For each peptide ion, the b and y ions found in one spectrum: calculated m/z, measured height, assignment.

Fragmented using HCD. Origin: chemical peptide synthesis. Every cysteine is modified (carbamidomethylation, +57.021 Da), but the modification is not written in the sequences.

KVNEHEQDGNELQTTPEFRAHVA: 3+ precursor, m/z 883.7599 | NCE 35
#1 189.123 (5) [y2]
#2 228.171 (3) [b2]
#3 326.182 (7) [y3]
#4 342.214 (2) [b3]
#5 369.182 (3) [b6++]
#6 397.219 (2) [y4]
#7 433.212 (3) [b7++]
#8 463.746 (12) [y8++]
#9 471.256 (4) [b4]
#10 490.725 (7) [b8++]
#11 514.270 (2) [y9++]
#12 519.236 (5) [b9++]
#13 553.320 (5) [y5]
#14 576.257 (31) [b10++]
#15 608.315 (15) [b5]
#16 640.779 (55) [b11++]
#17 697.321 (12) [b12++]
#18 700.389 (25) [y6]
#19 737.358 (14) [b6]
#20 761.350 (4) [b13++]
#21 829.432 (5) [y7]
#22 865.416 (8) [b7]
#23 926.484 (100) [y8]
#24 980.443 (9) [b8]
#25 1027.532 (22) [y9]
#26 1037.465 (4) [b9]
#27 1128.580 (35) [y10]
#28 1151.508 (7) [b10]
#29 1256.638 (13) [y11]
#30 1280.550 (9) [b11]
#31 1393.634 (4) [b12]

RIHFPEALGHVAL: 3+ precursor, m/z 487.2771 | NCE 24
#1 132.102 (10) [y1]
#2 203.139 (21) [y2]
#3 204.129 (7) [b3++]
#4 277.664 (27) [b4++]
#5 302.207 (5) [y3]
#6 326.190 (5) [b5++]
#7 390.711 (37) [b6++]
#8 407.251 (53) [b3]
#9 426.230 (26) [b7++]
#10 439.266 (1) [y4]
#11 453.756 (100) [y9++]
#12 482.772 (5) [b8++]
#13 496.288 (10) [y5]
#14 511.283 (12) [b9++]
#15 527.290 (11) [y10++]
#16 554.320 (64) [b4]
#17 579.812 (78) [b10++]
#18 609.372 (7) [y6]
#19 629.346 (10) [b11++]
#20 664.865 (7) [b12++]
#21 680.409 (11) [y7]
#22 809.452 (5) [y8]
#23 851.452 (1) [b7]
#24 906.504 (14) [y9]
#25 1021.558 (7) [b9]

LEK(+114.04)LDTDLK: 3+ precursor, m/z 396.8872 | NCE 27
#1 147.113 (44) [y1]
#2 238.639 (3) [y4++]
#3 243.134 (41) [b2]
#4 260.197 (100) [y2]
#5 375.224 (17) [y3]
#6 407.719 (4) [b6++]
#7 473.764 (15) [y7++]
#8 476.271 (60) [y4]
#9 485.272 (23) [b3]
#10 591.298 (86) [y5]
#11 704.383 (47) [y6]

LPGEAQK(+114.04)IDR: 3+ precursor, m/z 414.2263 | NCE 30
#1 175.119 (46) [y1]
#2 202.119 (2) [y3++]
#3 211.144 (7) [b2]
#4 290.146 (47) [y2]
#5 323.188 (5) [y4++]
#6 397.208 (7) [b4]
#7 403.230 (76) [y3]
#8 422.735 (9) [y6++]
#9 468.245 (3) [b5]
#10 487.257 (9) [y7++]
#11 515.767 (8) [y8++]
#12 564.294 (100) [y9++]
#13 596.304 (4) [b6]
#14 645.368 (35) [y4]
#15 773.426 (16) [y5]
#16 838.442 (2) [b7]
#17 844.464 (25) [y6]
#18 973.506 (14) [y7]
#19 1030.528 (27) [y8]

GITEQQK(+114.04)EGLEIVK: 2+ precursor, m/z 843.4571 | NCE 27
#1 147.113 (30) [y1]
#2 171.113 (17) [b2]
#3 246.181 (46) [y2]
#4 272.160 (22) [b3]
#5 359.265 (34) [y3]
#6 401.203 (13) [b4]
#7 488.308 (34) [y4]
#8 529.262 (16) [b5]
#9 599.807 (4) [b10++]
#10 601.392 (7) [y5]
#11 643.359 (16) [y10++]
#12 657.320 (16) [b6]
#13 658.413 (62) [y6]
#14 664.328 (14) [b11++]
#15 707.880 (29) [y11++]
#16 720.870 (7) [b12++]
#17 758.404 (100) [y12++]
#18 787.456 (64) [y7]
#19 814.946 (22) [y13++]
#20 899.458 (17) [b7]
#21 1028.501 (23) [b8]
#22 1029.594 (75) [y8]
#23 1085.522 (5) [b9]
#24 1157.652 (54) [y9]
#25 1198.606 (9) [b10]
#26 1285.711 (38) [y10]
#27 1327.649 (24) [b11]
#28 1414.754 (18) [y11]
#29 1440.733 (19) [b12]
#30 1515.801 (12) [y12]
#31 1539.801 (9) [b13]

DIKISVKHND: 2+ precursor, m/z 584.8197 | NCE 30
#1 229.118 (9) [b2]
#2 248.088 (15) [y2]
#3 357.213 (12) [b3]
#4 385.147 (50) [y3]
#5 461.279 (6) [b8++]
#6 470.297 (29) [b4]
#7 470.764 (100) [y8++]
#8 513.242 (18) [y4]
#9 518.301 (26) [b9++]
#10 527.306 (68) [y9++]
#11 612.310 (9) [y5]
#12 699.342 (76) [y6]
#13 784.493 (6) [b7]
#14 812.426 (76) [y7]
#15 940.521 (24) [y8]

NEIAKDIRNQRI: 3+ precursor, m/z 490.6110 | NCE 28
#1 244.093 (18) [b2]
#2 343.706 (14) [y5++]
#3 357.177 (6) [b3]
#4 400.248 (100) [y6++]
#5 457.762 (5) [y7++]
#6 521.809 (7) [y8++]
#7 557.328 (57) [y9++]
#8 613.870 (70) [y10++]
#9 671.336 (24) [b6]
#10 678.391 (12) [y11++]

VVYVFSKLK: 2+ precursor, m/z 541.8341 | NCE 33
#1 147.113 (10) [y1]
#2 199.144 (39) [b2]
#3 260.197 (5) [y2]
#4 361.234 (1) [y6++]
#5 362.207 (17) [b3]
#6 388.292 (7) [y3]
#7 442.766 (11) [y7++]
#8 461.276 (2) [b4]
#9 475.324 (15) [y4]
#10 492.300 (5) [y8++]
#11 622.392 (55) [y5]
#12 721.461 (37) [y6]
#13 884.524 (100) [y7]
#14 983.592 (9) [y8]